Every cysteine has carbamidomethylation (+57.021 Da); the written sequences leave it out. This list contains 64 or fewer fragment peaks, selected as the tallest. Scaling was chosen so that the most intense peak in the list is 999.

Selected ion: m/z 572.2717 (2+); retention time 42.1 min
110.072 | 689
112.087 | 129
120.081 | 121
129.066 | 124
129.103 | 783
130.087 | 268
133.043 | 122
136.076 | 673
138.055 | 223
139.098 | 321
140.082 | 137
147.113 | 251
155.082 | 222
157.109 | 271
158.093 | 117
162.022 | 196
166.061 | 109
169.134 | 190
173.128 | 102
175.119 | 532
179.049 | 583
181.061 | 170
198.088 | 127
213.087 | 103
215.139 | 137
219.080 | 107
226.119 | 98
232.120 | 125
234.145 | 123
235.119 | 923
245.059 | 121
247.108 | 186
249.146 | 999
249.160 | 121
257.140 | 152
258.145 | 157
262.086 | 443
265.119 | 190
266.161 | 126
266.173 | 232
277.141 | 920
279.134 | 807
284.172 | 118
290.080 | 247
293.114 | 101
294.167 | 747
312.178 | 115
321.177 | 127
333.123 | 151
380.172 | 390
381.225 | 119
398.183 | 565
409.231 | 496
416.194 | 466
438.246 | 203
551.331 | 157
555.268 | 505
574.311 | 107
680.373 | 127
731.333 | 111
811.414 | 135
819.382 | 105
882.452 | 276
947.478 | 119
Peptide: [Carbamyl]-AM[Oxidation]AMELGPHK (more likely than not)
Peaks accounted for: 110.072 = immonium H; 129.103 = y_1-18; 130.087 = y_1-17; 147.113 = y_1; 198.088 = b_2-64; 262.086 = b_2; 266.161 = y_2-18; 284.172 = y_2; 333.123 = b_3; 381.225 = y_3; 438.246 = y_4; 551.331 = y_5; 680.373 = y_6; 811.414 = y_7; 882.452 = y_8

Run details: Species of origin: Mus musculus. Proteolysis: trypsin. The instrument in this experiment was Q Exactive HF; ions were fragmented by HCD.